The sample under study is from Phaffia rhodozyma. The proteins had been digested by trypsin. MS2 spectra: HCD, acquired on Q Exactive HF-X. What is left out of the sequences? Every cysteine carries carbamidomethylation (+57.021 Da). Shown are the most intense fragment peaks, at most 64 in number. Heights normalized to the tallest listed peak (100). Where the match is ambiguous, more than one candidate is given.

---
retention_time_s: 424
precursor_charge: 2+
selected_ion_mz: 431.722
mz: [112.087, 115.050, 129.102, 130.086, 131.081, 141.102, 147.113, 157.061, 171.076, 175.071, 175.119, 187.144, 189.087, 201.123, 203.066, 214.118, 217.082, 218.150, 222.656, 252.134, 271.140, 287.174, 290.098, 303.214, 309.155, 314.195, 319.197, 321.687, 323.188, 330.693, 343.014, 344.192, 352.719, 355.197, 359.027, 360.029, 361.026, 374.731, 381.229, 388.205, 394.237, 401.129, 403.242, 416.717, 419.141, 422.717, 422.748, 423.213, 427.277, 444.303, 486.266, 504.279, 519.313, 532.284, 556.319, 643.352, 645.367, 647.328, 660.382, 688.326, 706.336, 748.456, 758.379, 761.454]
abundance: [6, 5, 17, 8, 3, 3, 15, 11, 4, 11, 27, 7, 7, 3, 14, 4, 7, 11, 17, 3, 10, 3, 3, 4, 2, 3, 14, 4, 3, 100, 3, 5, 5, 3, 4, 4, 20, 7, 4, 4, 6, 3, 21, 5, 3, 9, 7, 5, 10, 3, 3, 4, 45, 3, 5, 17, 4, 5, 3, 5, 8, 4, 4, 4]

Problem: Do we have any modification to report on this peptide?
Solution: Modifications to report: none.

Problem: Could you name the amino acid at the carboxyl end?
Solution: Residue: arginine (R).

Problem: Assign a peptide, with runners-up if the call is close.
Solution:
* SDSEIRR (near certain)

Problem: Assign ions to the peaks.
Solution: 175.12 (y1), 444.30 (y3), 287.17 (y4 2+), 660.38 (y5), 330.69 (y5 2+), 388.21 (y6 2+), 203.07 (b2), 290.10 (b3), 419.14 (b4), 688.33 (b6), 314.20 (y2-NH3), 427.28 (y3-NH3), 556.32 (y4-NH3), 643.35 (y5-NH3), 321.69 (y5-H2O 2+), 758.38 (y6-NH3), 401.13 (b4-H2O), 175.07 (a2), 422.72 (parent-H2O 2+), 423.21 (parent-NH3 2+), 189.09 (internal SE-CO), 217.08 (internal SE), 486.27 (internal SEIR), 112.09 (Imm-R-NH3)